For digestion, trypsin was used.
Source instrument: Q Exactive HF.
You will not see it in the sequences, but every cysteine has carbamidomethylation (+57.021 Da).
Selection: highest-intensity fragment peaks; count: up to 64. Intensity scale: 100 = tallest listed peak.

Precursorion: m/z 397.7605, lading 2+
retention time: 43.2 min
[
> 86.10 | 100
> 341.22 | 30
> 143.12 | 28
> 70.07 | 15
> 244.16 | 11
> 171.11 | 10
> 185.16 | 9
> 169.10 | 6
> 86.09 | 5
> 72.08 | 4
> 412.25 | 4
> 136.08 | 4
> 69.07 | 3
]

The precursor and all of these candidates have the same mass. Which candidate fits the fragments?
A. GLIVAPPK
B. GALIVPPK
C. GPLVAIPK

Chosen: A (GLIVAPPK). b and y ions matched: 4 for A, 2 for B and 1 for C.

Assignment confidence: confident, 98%
Peak labels: y2 (244.16), y3 (341.22), y4 (412.25), b2 (171.11), a2 (143.12), internal AP (169.10), immonium P (70.07), immonium V (72.08), immonium L/I (86.10)